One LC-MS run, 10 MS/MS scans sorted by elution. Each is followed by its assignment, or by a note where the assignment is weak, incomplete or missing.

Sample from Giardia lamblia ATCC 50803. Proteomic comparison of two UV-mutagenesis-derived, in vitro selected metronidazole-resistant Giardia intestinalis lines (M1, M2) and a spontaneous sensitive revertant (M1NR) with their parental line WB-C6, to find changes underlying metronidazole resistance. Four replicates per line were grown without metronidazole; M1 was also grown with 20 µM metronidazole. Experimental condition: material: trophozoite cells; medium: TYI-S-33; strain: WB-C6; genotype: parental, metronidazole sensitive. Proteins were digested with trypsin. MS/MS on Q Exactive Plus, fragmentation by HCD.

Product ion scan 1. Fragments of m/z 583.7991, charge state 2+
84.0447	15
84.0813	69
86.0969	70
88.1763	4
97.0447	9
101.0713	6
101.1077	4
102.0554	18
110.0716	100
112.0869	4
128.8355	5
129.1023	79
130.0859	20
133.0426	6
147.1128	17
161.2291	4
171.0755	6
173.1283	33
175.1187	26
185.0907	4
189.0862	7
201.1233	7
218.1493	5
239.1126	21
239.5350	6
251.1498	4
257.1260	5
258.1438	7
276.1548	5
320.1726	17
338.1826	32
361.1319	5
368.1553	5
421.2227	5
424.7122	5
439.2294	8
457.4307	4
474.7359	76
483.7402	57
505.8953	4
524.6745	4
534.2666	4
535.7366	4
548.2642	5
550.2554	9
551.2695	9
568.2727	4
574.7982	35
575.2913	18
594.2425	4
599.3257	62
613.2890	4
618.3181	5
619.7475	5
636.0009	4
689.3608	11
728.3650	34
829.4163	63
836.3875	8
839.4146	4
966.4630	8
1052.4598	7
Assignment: SLHTEPANAAR
Estimated probability: 0.99
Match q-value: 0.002
What each peak is:
175.1187 → y1
599.3257 → y6
728.3650 → y7
829.4163 → y8
483.7402 → y9^2
201.1233 → b2
338.1826 → b3
439.2294 → b4
568.2727 → b5
474.7359 → y9-H2O^2
320.1726 → b3-H2O
421.2227 → b4-H2O
173.1283 → a2
574.7982 → precursor-H2O^2
575.2913 → precursor-NH3^2
239.1126 → int. HT
251.1498 → int. LH
257.1260 → int. ANA
368.1553 → int. HTE
84.0447 → E-H2O immonium
86.0969 → L/I immonium
102.0554 → E immonium
110.0716 → H immonium
112.0869 → R-NH3 immonium

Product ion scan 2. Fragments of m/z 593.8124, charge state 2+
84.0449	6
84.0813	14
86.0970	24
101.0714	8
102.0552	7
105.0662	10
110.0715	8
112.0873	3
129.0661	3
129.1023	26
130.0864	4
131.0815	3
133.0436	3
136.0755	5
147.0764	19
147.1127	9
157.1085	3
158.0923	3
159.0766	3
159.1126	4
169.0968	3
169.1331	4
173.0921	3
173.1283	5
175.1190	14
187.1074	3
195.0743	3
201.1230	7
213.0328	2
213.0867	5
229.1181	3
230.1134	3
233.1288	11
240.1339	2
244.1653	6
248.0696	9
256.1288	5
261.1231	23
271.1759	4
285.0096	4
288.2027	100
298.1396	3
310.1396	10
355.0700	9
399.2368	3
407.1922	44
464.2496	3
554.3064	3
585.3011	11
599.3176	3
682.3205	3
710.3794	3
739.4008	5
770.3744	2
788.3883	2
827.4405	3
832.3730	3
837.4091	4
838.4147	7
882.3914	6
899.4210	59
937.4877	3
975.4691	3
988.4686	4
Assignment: RLEAENADLR
Estimated probability: 0.55
What each peak is:
175.1190 → y1
288.2027 → y2
788.3883 → y7
399.2368 → b3
599.3176 → b5
899.4210 → b8
157.1085 → y1-H2O
158.0923 → y1-NH3
271.1759 → y2-NH3
770.3744 → y7-H2O
882.3914 → b8-NH3
585.3011 → precursor-NH3^2
201.1230 → int. DL-CO
229.1181 → int. DL
84.0449 → E-H2O immonium
86.0970 → L/I immonium
102.0552 → E immonium
112.0873 → R-NH3 immonium

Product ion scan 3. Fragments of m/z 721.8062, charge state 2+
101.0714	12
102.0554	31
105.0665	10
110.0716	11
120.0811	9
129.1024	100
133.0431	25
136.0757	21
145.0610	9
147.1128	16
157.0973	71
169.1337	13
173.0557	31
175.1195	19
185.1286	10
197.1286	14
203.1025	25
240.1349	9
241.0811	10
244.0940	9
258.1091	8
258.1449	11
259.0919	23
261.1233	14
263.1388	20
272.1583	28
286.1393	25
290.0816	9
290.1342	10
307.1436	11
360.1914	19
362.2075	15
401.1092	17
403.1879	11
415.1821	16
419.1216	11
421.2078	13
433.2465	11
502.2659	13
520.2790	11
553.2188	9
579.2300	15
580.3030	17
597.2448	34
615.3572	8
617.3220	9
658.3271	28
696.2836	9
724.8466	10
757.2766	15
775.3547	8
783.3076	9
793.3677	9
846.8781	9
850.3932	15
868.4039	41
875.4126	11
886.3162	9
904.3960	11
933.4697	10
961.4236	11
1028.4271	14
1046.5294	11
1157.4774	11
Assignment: GVEEC(+57.02)PTC(+57.02)HTPVG
Estimated probability: 0.70
What each peak is:
272.1583 → y3
868.4039 → y8
1028.4271 → y9
1157.4774 → y10
579.2300 → y10^2
157.0973 → b2
286.1393 → b3
415.1821 → b4
850.3932 → y8-H2O
129.1024 → a2
258.1449 → a3
401.1092 → int. EEC(+57.02)-H2O
419.1216 → int. EEC(+57.02)
597.2448 → int. PTC(+57.02)HT
102.0554 → E immonium
110.0716 → H immonium
133.0431 → C(cam) immonium

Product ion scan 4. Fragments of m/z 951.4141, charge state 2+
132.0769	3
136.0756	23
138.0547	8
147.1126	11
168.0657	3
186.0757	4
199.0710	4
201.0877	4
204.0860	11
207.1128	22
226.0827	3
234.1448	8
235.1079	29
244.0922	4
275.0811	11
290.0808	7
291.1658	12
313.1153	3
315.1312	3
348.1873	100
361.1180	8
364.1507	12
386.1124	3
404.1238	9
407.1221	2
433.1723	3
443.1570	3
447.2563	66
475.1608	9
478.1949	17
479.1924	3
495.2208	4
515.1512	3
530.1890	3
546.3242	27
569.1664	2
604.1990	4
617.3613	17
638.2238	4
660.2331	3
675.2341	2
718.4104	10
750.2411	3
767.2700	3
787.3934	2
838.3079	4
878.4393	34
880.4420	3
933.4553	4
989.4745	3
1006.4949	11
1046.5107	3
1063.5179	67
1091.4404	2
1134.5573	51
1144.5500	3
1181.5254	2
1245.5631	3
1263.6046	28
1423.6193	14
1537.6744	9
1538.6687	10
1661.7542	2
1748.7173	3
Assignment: YAENC(+57.02)EAGQC(+57.02)TAVVGGSK at M+1
Estimated probability: 0.99
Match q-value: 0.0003
What each peak is:
147.1126 → y1
234.1448 → y2
291.1658 → y3
348.1873 → y4
447.2563 → y5
546.3242 → y6
617.3613 → y7
718.4104 → y8
878.4393 → y9
1006.4949 → y10
1063.5179 → y11
1134.5573 → y12
1263.6046 → y13
1423.6193 → y14
1537.6744 → y15
235.1079 → b2
364.1507 → b3
478.1949 → b4
638.2238 → b5
767.2700 → b6
838.3079 → b7
989.4745 → y10-NH3
750.2411 → b6-NH3
207.1128 → a2
201.0877 → int. AE
226.0827 → int. EN-H2O
244.0922 → int. EN
275.0811 → int. NC(+57.02)
290.0808 → int. C(+57.02)E
315.1312 → int. AEN
361.1180 → int. C(+57.02)EA
386.1124 → int. ENC(+57.02)-H2O
404.1238 → int. ENC(+57.02)
475.1608 → int. AENC(+57.02)
136.0756 → Y immonium
1538.6687 → y15 13C

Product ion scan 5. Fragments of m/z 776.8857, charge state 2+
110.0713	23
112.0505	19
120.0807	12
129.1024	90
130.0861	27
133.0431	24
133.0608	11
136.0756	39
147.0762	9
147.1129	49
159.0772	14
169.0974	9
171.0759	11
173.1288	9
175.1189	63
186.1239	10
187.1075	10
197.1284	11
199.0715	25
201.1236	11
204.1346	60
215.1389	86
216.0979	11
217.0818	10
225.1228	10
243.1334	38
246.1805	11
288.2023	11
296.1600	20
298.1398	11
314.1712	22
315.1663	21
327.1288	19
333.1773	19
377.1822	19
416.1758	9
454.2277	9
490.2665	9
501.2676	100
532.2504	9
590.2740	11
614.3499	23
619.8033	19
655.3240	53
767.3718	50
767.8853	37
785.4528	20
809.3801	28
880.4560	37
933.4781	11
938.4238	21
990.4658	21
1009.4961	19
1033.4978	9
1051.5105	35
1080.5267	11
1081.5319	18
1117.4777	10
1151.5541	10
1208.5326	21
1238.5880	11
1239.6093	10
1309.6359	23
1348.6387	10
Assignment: EIASAAEHELPAEGK at M+1
Estimated probability: 0.99
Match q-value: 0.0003
What each peak is:
147.1129 → y1
204.1346 → y2
333.1773 → y3
501.2676 → y5
614.3499 → y6
880.4560 → y8
1009.4961 → y9
1080.5267 → y10
1238.5880 → y12
619.8033 → y12^2
1309.6359 → y13
655.3240 → y13^2
243.1334 → b2
314.1712 → b3
809.3801 → b8
938.4238 → b9
1051.5105 → b10
1348.6387 → b13
129.1024 → y1-H2O
130.0861 → y1-NH3
186.1239 → y2-H2O
187.1075 → y2-NH3
315.1663 → y3-H2O
532.2504 → y10-NH3^2
225.1228 → b2-H2O
296.1600 → b3-H2O
454.2277 → b5-H2O
1033.4978 → b10-H2O
215.1389 → a2
767.3718 → precursor-H2O^2
159.0772 → int. AS
169.0974 → int. PA
298.1398 → int. PAE
110.0713 → H immonium
1081.5319 → y10 13C

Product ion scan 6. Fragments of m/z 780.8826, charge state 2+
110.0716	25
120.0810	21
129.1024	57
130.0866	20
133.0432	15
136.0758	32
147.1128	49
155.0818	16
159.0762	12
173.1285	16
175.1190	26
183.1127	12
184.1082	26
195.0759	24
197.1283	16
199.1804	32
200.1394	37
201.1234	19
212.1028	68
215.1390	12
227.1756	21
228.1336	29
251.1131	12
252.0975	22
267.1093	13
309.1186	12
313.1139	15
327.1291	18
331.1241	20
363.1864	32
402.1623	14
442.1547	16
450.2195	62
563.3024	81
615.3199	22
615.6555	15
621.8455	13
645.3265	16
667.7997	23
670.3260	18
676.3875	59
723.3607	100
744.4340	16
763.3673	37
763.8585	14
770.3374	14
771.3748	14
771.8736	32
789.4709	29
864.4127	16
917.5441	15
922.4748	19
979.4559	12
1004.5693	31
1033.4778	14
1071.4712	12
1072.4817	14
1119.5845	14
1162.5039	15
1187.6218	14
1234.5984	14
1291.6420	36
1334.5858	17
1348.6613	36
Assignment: none found

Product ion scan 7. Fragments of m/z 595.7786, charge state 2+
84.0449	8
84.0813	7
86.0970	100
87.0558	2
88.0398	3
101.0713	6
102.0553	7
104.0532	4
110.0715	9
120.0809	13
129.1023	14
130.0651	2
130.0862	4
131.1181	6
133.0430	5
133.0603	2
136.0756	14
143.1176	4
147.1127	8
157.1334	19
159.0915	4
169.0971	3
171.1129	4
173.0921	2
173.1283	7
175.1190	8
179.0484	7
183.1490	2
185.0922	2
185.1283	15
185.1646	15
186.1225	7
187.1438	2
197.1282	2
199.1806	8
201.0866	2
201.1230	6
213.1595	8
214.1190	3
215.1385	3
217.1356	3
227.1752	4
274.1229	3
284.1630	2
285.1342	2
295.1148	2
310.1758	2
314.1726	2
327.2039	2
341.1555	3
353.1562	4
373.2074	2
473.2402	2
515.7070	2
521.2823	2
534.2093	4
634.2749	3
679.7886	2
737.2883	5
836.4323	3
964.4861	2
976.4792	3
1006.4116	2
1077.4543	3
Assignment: IAEETIHFAC(+57.02)
Estimated probability: 0.35
What each peak is:
179.0484 → y1
534.2093 → y4
1006.4116 → y8
1077.4543 → y9
185.1283 → b2
314.1726 → b3
157.1334 → a2
173.0921 → int. AE-CO
187.1438 → int. TI-CO
197.1282 → int. TI-H2O
201.0866 → int. AE
215.1385 → int. TI
285.1342 → int. HF
84.0449 → E-H2O immonium
86.0970 → L/I immonium
102.0553 → E immonium
110.0715 → H immonium
120.0809 → F immonium
133.0430 → C(cam) immonium

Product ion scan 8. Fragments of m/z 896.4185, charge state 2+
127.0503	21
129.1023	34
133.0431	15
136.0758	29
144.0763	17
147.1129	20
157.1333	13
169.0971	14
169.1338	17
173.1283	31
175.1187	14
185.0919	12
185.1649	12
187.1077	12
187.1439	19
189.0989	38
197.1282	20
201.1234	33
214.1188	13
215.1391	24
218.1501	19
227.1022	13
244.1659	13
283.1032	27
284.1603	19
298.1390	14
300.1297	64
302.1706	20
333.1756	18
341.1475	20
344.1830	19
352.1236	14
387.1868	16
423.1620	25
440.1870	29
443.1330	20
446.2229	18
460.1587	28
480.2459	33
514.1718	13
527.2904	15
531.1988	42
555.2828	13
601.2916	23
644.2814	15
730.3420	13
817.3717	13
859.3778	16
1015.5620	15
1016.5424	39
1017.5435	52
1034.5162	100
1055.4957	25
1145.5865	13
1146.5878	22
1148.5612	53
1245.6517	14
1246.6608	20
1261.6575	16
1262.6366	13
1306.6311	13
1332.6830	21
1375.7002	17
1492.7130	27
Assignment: (+57.02)-NQC(+57.02)ALNPENTIFDAK
Estimated probability: 0.50
What each peak is:
147.1129 → y1
218.1501 → y2
333.1756 → y3
480.2459 → y4
1034.5162 → y9
1148.5612 → y10
1332.6830 → y12
1492.7130 → y13
300.1297 → b2
460.1587 → b3
531.1988 → b4
644.2814 → b5
129.1023 → y1-H2O
201.1234 → y2-NH3
283.1032 → b2-NH3
443.1330 → b3-NH3
514.1718 → b4-NH3
144.0763 → a1
341.1475 → int. NPE
133.0431 → C(cam) immonium

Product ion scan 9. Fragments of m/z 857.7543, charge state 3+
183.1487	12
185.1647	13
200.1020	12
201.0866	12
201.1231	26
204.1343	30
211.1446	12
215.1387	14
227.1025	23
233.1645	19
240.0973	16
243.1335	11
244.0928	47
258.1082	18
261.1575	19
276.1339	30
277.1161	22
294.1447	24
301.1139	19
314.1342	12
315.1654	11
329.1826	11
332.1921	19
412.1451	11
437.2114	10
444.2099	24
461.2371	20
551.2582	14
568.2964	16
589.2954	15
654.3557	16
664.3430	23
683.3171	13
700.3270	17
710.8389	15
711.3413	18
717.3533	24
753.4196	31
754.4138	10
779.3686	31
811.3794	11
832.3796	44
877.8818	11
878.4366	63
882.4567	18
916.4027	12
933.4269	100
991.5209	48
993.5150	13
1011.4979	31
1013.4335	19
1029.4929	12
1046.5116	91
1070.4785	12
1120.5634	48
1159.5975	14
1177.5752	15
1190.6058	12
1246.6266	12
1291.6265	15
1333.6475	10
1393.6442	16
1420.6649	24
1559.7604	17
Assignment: SIQDPIVEEPESSILTDQQEQGK at M+1
Estimated probability: 0.99
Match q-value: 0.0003
What each peak is:
204.1343 → y2
332.1921 → y3
461.2371 → y4
589.2954 → y5
717.3533 → y6
832.3796 → y7
933.4269 → y8
1046.5116 → y9
1159.5975 → y10
1246.6266 → y11
1333.6475 → y12
1559.7604 → y14
201.1231 → b2
329.1826 → b3
444.2099 → b4
753.4196 → b7
882.4567 → b8
1011.4979 → b9
315.1654 → y3-NH3
700.3270 → y6-NH3
916.4027 → y8-NH3
1029.4929 → y9-NH3
1393.6442 → b13-H2O
183.1487 → int. PI-CO
211.1446 → int. PI
215.1387 → int. LT
227.1025 → int. EP
240.0973 → int. QE-H2O
244.0928 → int. QD
258.1082 → int. QE
314.1342 → int. PES
568.2964 → int. PIVEE

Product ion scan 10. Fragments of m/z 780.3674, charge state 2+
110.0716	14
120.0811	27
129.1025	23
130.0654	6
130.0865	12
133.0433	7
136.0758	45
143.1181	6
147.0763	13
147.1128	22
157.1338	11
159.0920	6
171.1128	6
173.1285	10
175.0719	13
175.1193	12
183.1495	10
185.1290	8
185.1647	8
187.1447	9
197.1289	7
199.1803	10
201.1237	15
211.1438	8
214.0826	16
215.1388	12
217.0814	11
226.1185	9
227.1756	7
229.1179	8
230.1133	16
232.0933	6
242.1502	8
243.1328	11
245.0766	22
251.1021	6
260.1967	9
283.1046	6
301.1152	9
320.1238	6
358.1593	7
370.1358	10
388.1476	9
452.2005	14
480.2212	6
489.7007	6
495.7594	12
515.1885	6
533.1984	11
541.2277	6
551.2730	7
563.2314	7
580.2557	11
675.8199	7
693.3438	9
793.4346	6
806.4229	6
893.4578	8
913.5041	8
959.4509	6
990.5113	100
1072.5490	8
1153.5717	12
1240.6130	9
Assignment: DELEIEYN(+0.98)YELK at M+1
Estimated probability: 0.35
Runners-up: DELEIEYNYELK at M+2, 0.05
The extra dalton could be deamidation or an isotope peak.
What each peak is (best match):
147.1128 → y1
260.1967 → y2
480.2212 → y7^2
245.0766 → b2
358.1593 → b3
129.1025 → y1-H2O
130.0865 → y1-NH3
217.0814 → a2
136.0758 → Y immonium